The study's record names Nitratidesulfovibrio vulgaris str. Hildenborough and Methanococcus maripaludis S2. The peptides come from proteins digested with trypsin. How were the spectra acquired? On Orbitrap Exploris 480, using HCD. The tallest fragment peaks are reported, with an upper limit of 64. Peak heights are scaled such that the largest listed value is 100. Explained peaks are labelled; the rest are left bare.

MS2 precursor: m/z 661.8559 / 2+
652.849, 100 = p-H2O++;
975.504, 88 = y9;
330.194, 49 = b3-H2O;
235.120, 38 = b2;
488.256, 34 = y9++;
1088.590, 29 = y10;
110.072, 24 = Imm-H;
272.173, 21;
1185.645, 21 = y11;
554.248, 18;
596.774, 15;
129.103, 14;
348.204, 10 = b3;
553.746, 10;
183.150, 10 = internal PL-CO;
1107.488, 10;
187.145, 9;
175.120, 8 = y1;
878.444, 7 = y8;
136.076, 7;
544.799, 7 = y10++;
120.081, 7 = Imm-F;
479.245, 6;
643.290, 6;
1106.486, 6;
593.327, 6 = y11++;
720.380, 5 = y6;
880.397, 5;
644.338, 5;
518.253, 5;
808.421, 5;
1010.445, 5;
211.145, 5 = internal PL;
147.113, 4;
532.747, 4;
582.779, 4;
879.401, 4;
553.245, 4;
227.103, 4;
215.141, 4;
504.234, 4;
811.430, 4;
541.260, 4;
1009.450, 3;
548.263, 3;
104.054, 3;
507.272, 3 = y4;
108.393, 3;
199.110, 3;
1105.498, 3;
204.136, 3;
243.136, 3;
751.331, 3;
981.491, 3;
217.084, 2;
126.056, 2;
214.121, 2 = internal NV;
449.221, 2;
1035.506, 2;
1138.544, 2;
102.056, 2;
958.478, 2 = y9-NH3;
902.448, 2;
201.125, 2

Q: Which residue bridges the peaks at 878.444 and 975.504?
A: Taking the difference yields 97.060, in agreement with proline (P), residue mass 97.053.

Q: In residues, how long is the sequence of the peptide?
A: Residues: 12.

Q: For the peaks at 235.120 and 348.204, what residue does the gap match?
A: The residue mass of leucine or isoleucine (L/I) is 113.084, which matches the gap of 113.084.

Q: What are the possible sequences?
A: HPLPGTNVFQGR (confidence 0.99)

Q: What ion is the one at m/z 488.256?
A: The ion at m/z 488.256 is y9++, corresponding to the last 9 residues (PGTNVFQGR), charge 2+.

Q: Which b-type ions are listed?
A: b2 and b3.